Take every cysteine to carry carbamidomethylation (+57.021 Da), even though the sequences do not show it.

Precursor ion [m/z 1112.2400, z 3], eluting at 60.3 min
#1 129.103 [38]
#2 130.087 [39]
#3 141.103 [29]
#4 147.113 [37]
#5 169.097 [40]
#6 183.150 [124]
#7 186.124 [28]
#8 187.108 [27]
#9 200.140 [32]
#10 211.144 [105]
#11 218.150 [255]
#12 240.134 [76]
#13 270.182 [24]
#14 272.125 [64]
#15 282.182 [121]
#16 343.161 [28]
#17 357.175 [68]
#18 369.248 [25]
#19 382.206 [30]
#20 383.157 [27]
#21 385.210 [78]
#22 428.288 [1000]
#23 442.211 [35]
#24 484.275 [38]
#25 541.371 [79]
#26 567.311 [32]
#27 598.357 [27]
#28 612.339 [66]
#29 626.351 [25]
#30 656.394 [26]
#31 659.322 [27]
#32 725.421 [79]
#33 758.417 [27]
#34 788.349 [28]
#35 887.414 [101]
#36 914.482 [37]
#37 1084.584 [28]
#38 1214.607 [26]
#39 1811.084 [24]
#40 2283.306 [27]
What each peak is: 147.113 is y1 +K; 218.150 is y2 +A; 428.288 is y4 +PI; 541.371 is y5 +I; 656.394 is y6 +D; 914.482 is y8 +EE; 1084.584 is y10 +AV; 357.175 is b3 +IQD; 626.351 is b6 +VGL; 725.421 is b7 +V; 129.103 is y1-18; 130.087 is y1-17; 200.140 is y2-18; 598.357 is a6; 141.103 is int PA-28; 169.097 is int PA; 183.150 is int IP-28; 211.144 is int IP; 240.134 is int PAA; 270.182 is int VGL; 272.125 is int DVG; 282.182 is int PIA; 343.161 is int QDV; 369.248 is int VGLV; 382.206 is int PAAAA; 385.210 is int DVGL; 442.211 is int PMGGV
Rank 1: IQDVGLVPMGGVMSGAVPAAAAQEAVEEDIPIAK as its M+1 isotope - moderate, 80% or IQDVGLVPMGGVMSGAVPAAAAQ(+0.98)EAVEEDIPIAK - very weak, 10%
Protein match: Large ribosomal subunit protein bL12m (MRPL12, P52815)
Taxon: Homo sapiens

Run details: Species: Homo sapiens. Proteins were proteolysed with trypsin. Note that fragmentation was by HCD.